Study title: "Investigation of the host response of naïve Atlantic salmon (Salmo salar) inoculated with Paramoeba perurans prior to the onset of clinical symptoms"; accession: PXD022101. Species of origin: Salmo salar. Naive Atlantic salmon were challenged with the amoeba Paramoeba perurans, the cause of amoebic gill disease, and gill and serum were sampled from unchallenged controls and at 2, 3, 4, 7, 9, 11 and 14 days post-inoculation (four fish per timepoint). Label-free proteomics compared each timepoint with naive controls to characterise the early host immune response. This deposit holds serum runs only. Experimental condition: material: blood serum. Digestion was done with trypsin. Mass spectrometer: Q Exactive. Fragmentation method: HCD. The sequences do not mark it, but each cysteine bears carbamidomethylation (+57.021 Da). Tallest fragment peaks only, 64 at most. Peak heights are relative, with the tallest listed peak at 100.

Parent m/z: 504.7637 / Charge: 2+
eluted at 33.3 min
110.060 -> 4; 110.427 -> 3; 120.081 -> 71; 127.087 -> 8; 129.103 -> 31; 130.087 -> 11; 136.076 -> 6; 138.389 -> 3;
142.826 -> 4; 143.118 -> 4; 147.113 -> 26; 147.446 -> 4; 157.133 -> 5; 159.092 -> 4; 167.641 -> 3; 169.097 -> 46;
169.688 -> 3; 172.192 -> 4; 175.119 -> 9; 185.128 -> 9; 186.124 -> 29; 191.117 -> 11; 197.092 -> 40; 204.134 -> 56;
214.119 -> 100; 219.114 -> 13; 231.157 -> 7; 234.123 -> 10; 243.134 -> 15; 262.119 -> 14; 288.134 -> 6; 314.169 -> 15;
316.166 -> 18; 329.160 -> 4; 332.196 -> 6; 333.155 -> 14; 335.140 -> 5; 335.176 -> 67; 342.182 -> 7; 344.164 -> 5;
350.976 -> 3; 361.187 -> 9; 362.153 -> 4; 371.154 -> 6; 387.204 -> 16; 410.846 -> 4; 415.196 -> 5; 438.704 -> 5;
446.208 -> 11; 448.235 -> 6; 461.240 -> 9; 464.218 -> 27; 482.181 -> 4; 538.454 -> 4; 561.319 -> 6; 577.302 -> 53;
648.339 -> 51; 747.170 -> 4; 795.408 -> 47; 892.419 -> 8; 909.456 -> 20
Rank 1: VNFALEMGK
ID confidence: firm
Mass error: +1.8 ppm; Intensity explained: 79%; Cleavages seen: 8 of 8; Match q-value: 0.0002; Protein match: Pyruvate kinase (pk, B5DGU1); Neutral mass: 1007.513 Da
Annotated peaks: {"imm. F": 120.081, "y1-H2O+": 129.103, "y1-NH3+": 130.087, "y1+": 147.113, "AL-CO internal": 157.133, "AL internal": 185.128, "a2+": 186.124, "FA-CO internal": 191.117, "b2-NH3+": 197.092, "y2+": 204.134, "b2+": 214.119, "FA internal": 219.114, "NF-CO internal": 234.123, "LE internal": 243.134, "NF internal": 262.119, "ALE internal": 314.169, "FAL internal": 332.196, "NFA internal": 333.155, "y3+": 335.176, "b3-NH3+": 344.164, "b3+": 361.187, "b4-NH3+": 415.196, "y4-H2O+": 446.208, "FALE internal": 461.240, "y4+": 464.218, "y5+": 577.302, "y6+": 648.339, "y7+": 795.408, "y8-NH3+": 892.419, "y8+": 909.456}